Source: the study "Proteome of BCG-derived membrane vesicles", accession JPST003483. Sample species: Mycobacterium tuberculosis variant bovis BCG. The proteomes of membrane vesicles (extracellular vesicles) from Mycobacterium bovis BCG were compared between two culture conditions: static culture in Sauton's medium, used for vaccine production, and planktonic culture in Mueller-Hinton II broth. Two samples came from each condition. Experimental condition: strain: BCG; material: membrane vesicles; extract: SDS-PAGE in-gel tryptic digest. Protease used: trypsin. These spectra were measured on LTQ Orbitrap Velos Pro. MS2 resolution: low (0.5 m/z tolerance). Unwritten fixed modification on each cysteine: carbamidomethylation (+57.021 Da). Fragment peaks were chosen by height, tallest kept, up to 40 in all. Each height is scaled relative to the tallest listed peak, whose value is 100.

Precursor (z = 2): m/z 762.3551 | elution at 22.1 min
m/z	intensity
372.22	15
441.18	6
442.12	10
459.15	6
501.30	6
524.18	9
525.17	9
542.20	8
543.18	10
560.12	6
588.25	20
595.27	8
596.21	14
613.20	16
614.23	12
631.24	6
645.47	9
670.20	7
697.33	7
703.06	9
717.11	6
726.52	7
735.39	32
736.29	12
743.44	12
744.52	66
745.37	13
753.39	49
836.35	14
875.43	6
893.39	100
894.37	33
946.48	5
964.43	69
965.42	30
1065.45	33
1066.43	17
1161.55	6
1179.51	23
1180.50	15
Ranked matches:
1) TN(deam)GANTAGTFSEGPAK, probability 0.90
Chemical formula: C63H98N18O26
Calculated monoisotopic mass: 1522.6900 Da
Protein: Uncharacterized protein Rv2203 (Rv2203, P9WLI7)
Species: Mycobacterium tuberculosis
Ion assignments: y4 at 372.22; y5 +E at 501.30; y6 +S at 588.25; y7 +F at 735.39; y8 +T at 836.35; y9 +G at 893.39; y10 +A at 964.43; y11 +T at 1065.45; y12 +N at 1179.51; b5 at 459.15; b6 +T at 560.12; b7 +A at 631.24; y9-H2O at 875.43; y10-H2O at 946.48; y11-H2O++ at 524.18; y12-H2O at 1161.55; y14-H2O++ at 645.47; b5-H2O at 441.18; b5-NH3 at 442.12; b6-H2O at 542.20; b6-NH3 at 543.18; b7-H2O at 613.20; b8-H2O at 670.20; p-H2O++ at 753.39; y7 iso1 at 736.29; y9 iso1 at 894.37; y10 iso1 at 965.42; y11 iso1 at 1066.43; y12 iso1 at 1180.50